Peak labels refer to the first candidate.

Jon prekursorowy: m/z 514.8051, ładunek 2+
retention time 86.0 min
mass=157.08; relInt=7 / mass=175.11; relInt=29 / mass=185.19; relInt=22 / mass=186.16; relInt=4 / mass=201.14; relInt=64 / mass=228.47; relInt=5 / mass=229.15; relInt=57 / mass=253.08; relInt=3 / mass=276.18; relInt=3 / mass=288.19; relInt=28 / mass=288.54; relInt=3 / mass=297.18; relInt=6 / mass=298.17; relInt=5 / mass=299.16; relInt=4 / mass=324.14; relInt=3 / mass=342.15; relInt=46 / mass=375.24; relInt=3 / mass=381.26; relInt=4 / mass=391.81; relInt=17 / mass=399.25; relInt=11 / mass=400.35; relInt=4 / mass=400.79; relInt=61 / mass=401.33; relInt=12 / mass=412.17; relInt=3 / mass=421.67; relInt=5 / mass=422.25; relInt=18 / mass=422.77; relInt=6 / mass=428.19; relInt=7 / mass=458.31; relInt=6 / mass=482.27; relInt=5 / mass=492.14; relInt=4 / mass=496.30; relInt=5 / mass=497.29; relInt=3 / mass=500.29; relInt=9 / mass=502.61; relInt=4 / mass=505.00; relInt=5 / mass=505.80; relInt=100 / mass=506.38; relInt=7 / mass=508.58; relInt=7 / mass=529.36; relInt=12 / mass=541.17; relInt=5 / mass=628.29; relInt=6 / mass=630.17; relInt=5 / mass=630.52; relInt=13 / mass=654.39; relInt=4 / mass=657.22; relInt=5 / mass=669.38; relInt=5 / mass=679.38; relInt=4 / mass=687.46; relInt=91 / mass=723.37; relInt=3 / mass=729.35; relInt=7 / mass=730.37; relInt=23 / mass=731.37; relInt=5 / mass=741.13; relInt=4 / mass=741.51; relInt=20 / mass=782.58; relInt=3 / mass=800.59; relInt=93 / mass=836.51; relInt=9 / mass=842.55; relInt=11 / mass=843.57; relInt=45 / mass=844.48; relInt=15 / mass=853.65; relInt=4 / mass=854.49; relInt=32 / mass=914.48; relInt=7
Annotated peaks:
157.08 y1-H2O
175.11 y1
201.14 a2
229.15 b2
288.19 y2
324.14 b3-H2O
342.15 b3
381.26 b4-H2O
391.81 y7-H2O^2
399.25 b4
400.35 b4 13C
400.79 y7^2
401.33 y3
482.27 b5-H2O
500.29 b5
505.80 p-H2O^2
529.36 y4
628.29 b6
630.52 y5
669.38 y6-H2O
687.46 y6
723.37 b7-H2O
741.51 b7
782.58 y7-H2O
800.59 y7
836.51 b8-H2O
854.49 b8
Call: DILGTQLIR
ID confidence: 99%
Modifications: none
Formula: C45H81N13O14
Precursor mass error: -6.7 ppm
Explained intensity: 73%
Backbone bonds with an ion: 7 of 8
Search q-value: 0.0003
Order taken from the database: D1-I2

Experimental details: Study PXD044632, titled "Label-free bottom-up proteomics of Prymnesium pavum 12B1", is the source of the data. Material from Prymnesium parvum was analysed. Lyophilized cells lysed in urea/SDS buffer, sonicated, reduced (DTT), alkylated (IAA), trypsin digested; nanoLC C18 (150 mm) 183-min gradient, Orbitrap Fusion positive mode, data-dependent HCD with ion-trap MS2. Sample details: strain: 12B1; material: lyophilized cell pellet; extract: tryptic peptides (urea/SDS lysate). The protease here was trypsin. Fragmentation by CID; spectra measured on Orbitrap Fusion. Fragment m/z values are accurate only to about 0.5.